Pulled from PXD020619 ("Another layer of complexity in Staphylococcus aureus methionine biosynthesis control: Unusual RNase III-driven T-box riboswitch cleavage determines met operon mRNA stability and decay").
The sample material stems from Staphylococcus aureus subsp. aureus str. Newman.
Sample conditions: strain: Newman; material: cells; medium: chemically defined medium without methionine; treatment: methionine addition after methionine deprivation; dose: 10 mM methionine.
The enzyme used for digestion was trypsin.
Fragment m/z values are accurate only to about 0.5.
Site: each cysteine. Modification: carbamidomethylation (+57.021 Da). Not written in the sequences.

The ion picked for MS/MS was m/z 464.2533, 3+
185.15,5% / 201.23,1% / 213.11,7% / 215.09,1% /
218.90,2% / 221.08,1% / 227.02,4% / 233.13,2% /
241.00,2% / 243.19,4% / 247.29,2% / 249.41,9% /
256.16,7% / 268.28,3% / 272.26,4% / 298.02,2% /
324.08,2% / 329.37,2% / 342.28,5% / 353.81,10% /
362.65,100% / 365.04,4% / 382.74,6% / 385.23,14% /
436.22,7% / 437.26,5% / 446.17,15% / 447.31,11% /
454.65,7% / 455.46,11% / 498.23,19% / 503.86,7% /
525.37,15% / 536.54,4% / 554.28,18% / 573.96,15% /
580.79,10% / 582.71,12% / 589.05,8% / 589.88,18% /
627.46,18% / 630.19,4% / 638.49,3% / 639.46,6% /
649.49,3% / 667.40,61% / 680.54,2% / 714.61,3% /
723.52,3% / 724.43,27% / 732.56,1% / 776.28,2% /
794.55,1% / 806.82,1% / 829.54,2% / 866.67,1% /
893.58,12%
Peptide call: VIEPDLPELEAR[Label:13C(6)15N(4)] (confidence 0.99)
PTMs: a heavy SILAC label on R12 | Chemical formula: C55[13C]6H101N11[15N]4O21 | Precursor mass error: +0.1 ppm | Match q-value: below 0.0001 | Taxon: Staphylococcus aureus | Precursor neutral mass: 1389.738 Da | Order not fixed by the main ion series: V1-I2, P4-D5, A11-R12
Interpreted peaks:
* 213.11 = b2
* 256.16 = y2
* 342.28 = b3
* 353.81 = y6-H2O 2+
* 362.65 = y6 2+
* 382.74 = b7 2+
* 385.23 = y3
* 498.23 = y4
* 503.86 = b9 2+
* 525.37 = y9 2+
* 554.28 = b5
* 580.79 = y10-H2O 2+
* 589.88 = y10 2+
* 627.46 = y5
* 667.40 = b6
* 724.43 = y6
* 893.58 = b8